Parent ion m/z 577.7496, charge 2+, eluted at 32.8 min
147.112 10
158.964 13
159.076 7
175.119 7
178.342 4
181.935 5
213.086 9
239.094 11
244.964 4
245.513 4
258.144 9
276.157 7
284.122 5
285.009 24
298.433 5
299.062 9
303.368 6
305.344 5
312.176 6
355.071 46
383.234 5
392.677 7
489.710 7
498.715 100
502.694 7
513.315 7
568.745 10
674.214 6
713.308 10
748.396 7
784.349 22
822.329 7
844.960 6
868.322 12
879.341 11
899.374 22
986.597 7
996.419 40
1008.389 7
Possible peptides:
  GTPDAGAASEEK plus a sodium ion in place of a proton (+21.982 Da), site not determined: fairly high
Observed mass: 1153.485 Da
Fragment matches:
147.112	y1
276.157	y2
713.308	y7
784.349	y8
392.677	y8++
899.374	y9
996.419	y10
498.715	y10++
159.076	b2
879.341	b10
1008.389	b11
258.144	y2-H2O
489.710	y10-H2O++
568.745	precursor-H2O++
213.086	int PD
284.122	int PDA

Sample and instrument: The sample originates from Rattus norvegicus. Proteins were proteolysed with trypsin. Acquisition details: instrument Q Exactive, fragmentation HCD.